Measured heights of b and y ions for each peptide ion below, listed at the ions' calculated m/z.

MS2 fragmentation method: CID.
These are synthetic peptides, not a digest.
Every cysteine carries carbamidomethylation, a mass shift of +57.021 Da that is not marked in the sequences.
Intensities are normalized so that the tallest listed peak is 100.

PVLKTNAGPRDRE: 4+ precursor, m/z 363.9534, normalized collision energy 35
197.1284 8 b2
270.1812 1 b5++
304.1616 3 y2
310.2125 4 b3
327.2027 10 b6++
336.6748 1 y5++
339.1687 1 y9+++
345.5417 2 b10+++
381.8670 12 y10+++
383.8840 3 b11+++
400.7041 14 y7++
419.5617 100 y11+++
438.3075 5 b4
439.7584 1 b9++
452.5845 88 y12+++
457.7256 20 y8++
508.2494 67 y9++
572.2969 21 y10++
628.8389 3 y11++

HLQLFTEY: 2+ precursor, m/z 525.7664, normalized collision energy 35
182.0812 60 y1
246.6501 11 b4++
251.1503 1 b2
311.1237 15 y2
320.1843 1 b5++
370.7081 2 b6++
379.2088 8 b3
412.1714 42 y3
435.2294 43 b7++
492.2929 26 b4
559.2399 22 y4
639.3613 52 b5
672.3239 5 y5
740.4090 37 b6
869.4516 100 b7

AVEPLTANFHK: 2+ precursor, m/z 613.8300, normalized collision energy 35
284.1717 2 y2
300.1554 10 b3
397.2082 3 b4
415.7296 2 y7++
431.2401 3 y3
464.2560 100 y8++
510.2922 8 b5
528.7773 36 y9++
545.2831 4 y4
578.3115 3 y10++
682.3770 2 b7
717.3679 18 y6
796.4199 1 b8
830.4519 4 y7
927.5047 96 y8
943.4883 2 b9
1056.5472 9 y9
1080.5472 7 b10

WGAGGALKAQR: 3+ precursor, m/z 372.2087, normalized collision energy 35
175.1190 3 y1
244.1080 7 b2
251.6584 3 y4++
303.1775 2 y2
308.2005 2 y5++
315.1452 2 b3
343.7190 1 y6++
374.2146 9 y3
400.7405 17 y8++
436.2591 26 y9++
464.7698 100 y10++
500.2252 5 b6
502.3096 5 y4

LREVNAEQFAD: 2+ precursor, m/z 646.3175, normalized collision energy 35
205.0819 3 y2
270.1924 2 b2
352.1503 9 y3
399.2350 2 b3
470.7460 5 b8++
480.2089 9 y4
498.3035 10 b4
544.2802 40 b9++
579.7988 100 b10++
609.2515 5 y5
612.3464 8 b5
680.2886 4 y6
683.3835 12 b6
794.3315 6 y7
812.4261 20 b7
940.4847 32 b8
1022.4425 3 y9
1087.5531 16 b9

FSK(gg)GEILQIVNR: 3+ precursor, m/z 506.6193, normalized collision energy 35
175.1190 4 y1
235.1077 3 b2
251.1608 5 y4++
289.1619 18 y2
315.1901 18 y5++
371.7321 16 y6++
388.2303 100 y3
428.2742 5 y7++
445.2425 62 b7++
477.2456 5 b3
492.7955 2 y8++
501.3144 38 y4
509.2718 3 b8++
521.3062 2 y9++
534.2671 2 b4
565.8138 51 b9++
615.3481 8 b10++
629.3729 74 y5
642.3751 13 y10++
663.3097 13 b5
672.3695 5 b11++
685.8912 5 y11++
742.4570 8 y6
776.3937 34 b6
889.4778 17 b7
1017.5364 8 b8

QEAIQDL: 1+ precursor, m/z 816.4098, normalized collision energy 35
258.1085 6 b2
329.1456 31 b3
375.1874 62 y3
442.2296 60 b4
488.2715 33 y4
559.3086 36 y5
570.2882 64 b5
685.3151 100 b6
688.3512 9 y6

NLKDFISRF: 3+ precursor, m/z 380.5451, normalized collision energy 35
166.0863 2 y1
205.1133 3 y3++
228.1343 5 b2
261.6554 6 y4++
309.6659 2 b5++
322.1874 3 y2
335.1896 3 y5++
366.2080 22 b6++
409.2194 100 y3
409.7240 22 b7++
456.7505 24 y7++
487.7745 3 b8++
513.2925 5 y8++
522.3035 5 y4
618.3246 24 b5